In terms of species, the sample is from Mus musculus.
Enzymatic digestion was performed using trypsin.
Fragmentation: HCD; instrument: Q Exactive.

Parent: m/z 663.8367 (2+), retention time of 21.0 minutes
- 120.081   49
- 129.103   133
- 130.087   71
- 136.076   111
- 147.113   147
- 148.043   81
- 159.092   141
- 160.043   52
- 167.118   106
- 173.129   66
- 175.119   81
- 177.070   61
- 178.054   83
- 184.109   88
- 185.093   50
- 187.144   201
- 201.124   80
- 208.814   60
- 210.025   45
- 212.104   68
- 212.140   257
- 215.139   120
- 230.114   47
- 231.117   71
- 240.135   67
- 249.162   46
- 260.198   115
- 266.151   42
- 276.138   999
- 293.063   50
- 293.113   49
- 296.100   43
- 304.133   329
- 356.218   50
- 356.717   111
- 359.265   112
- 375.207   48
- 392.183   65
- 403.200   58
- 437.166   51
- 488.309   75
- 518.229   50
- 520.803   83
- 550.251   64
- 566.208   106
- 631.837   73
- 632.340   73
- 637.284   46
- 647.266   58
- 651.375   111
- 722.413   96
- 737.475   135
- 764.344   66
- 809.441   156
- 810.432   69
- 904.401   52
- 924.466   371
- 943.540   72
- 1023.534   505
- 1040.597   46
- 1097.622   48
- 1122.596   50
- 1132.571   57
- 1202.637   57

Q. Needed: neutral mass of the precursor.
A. From (m/z − 1.00728) × 2 we get 1325.659 Da.

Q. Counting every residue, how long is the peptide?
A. 11 residues long.

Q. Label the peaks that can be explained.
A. a2 at 276.138; y9 at 1023.534; y8 at 924.466; b2 at 304.133; y7 at 809.441; y1 at 147.113; y1-H2O at 129.103; y2 at 260.198; y3 at 359.265; imm(Y) at 136.076; y5 at 651.375; y6 at 722.413; y4 at 488.309; parent-CH4SO 2+ isotope at 632.340; parent-CH4SO 2+ at 631.837; y1-NH3 at 130.087; b2-CH4SO at 240.135; int YEV at 392.183; a1 at 177.070; b3 at 403.200; b8-CH4SO at 904.401; int DSAY at 437.166; y10 at 1122.596; b4 at 518.229; int YE at 293.113; a3 at 375.207

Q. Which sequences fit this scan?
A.
1) [+57.0215]-M[+15.9949]VVDSAYEVIK (confidence 85%)
2) other (confidence 15%)

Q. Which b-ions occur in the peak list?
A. b2, b3 and b4.

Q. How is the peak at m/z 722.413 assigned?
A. Assignment for m/z 722.413: y6, i.e. the last 6 residues (AYEVIK), charge 1+.

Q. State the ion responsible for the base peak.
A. The signal at m/z 276.138 corresponds to a2, namely the first 2 residues (MV), charge 1+, minus CO.

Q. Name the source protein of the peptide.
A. L-lactate dehydrogenase B chain (Ldhb, P16125), residues 234 to 244.